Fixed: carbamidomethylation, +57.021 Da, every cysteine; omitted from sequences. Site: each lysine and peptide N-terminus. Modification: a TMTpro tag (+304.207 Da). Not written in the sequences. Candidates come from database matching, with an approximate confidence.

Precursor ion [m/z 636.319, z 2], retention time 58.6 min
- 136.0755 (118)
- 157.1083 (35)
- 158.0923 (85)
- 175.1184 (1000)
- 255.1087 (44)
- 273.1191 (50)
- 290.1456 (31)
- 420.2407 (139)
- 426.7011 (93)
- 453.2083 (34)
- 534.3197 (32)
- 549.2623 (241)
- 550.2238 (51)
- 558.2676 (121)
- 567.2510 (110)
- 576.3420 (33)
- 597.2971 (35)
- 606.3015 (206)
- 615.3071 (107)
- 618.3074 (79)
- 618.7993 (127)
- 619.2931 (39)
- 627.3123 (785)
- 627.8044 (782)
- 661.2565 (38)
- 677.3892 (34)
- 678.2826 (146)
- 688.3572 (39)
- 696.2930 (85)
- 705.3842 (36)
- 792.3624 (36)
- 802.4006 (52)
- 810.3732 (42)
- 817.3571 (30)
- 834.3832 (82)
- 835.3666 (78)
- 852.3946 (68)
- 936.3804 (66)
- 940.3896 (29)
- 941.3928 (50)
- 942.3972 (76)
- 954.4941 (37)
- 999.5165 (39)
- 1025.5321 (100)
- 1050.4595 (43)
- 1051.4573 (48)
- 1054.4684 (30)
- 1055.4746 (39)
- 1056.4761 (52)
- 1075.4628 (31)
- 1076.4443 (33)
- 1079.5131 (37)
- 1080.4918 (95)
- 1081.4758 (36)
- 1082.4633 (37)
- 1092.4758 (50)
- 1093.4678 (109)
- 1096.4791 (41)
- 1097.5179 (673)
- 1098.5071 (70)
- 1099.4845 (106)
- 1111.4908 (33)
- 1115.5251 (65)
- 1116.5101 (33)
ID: DRENYDR [99%]
Modified residues: only the fixed ones
Elemental formula: C46[13C]7H83N15[15N]2O19
Intensity explained: 70%
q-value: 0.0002
Ion assignments: 175.1184 is y1, 627.3123 is precursor-H2O^2, 627.8044 is precursor-NH3^2, 1097.5179 is b6, 549.2623 is b6^2, 678.2826 is y5-H2O, 420.2407 is b1, 136.0755 is imm Y, 567.2510 is y4, 1080.4918 is b6-NH3, 426.7011 is y6^2, 696.2930 is y5, 158.0923 is y1-NH3, 834.3832 is y6-H2O, 835.3666 is y6-NH3, 852.3946 is y6, 802.4006 is b4-NH3, 550.2238 is y4-NH3, 273.1191 is y2-NH3, 688.3572 is b3-NH3, 1079.5131 is b6-H2O, 705.3842 is b3, 157.1083 is y1-H2O, 677.3892 is a3, 453.2083 is y3, 576.3420 is b2, 290.1456 is y2

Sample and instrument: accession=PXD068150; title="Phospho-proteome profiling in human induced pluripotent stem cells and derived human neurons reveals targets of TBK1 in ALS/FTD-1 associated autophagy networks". The biological material was derived from Homo sapiens. Recorded for this sample: method: TMTpro 18-plex, Orbitrap HCD MS2. Proteins were cut into peptides with trypsin. The data were collected using HCD fragmentation.